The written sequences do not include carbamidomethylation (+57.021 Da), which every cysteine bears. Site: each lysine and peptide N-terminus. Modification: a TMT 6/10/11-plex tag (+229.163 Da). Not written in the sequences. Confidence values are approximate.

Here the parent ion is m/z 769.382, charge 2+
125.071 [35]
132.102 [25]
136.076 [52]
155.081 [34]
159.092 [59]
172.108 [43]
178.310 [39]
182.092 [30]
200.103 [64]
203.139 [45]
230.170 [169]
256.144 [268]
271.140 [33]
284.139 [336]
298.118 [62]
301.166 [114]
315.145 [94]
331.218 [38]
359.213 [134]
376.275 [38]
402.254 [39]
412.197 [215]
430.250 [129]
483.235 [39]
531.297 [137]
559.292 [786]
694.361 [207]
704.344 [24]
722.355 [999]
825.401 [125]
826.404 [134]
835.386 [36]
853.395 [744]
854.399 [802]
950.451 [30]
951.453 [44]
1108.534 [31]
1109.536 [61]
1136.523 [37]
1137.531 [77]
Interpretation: EAEYMPWQAAL [99%]
Modifications: only the fixed ones
Formula: C68[13C]4H105N14[15N]O20S
Explained intensity: 90%
Bond coverage: 9 of 10
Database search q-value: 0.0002
Protein: Aminopeptidase N (Anpep, P97449)
Organism: Mus musculus
Observed mass: 1536.749 Da
Peptide ends: one end was not made by the enzyme
Order not fixed by the main ion series: Q8-A9
Explained peaks:
132.102	y1
136.076	imm. Y
159.092	imm. W
172.108	internal QA-CO
200.103	internal QA
203.139	y2
230.170	intact tag
256.144	internal PW-CO
271.140	internal QAA
284.139	internal PW
315.145	internal WQ
331.218	a1
359.213	b1
402.254	a2
412.197	internal PWQ
430.250	b2
483.235	internal PWQA
531.297	a3
559.292	b3
694.361	a4
704.344	b4-H2O
722.355	b4
825.401	a5
835.386	b5-H2O
853.395	b5
854.399	b5 M+1
950.451	b6
1108.534	a7
1136.523	b7

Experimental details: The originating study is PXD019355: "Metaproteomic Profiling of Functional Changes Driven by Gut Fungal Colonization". Species of origin: Mus musculus. The protease used was trypsin. Fragment spectra were generated by HCD and measured on Orbitrap Fusion Lumos.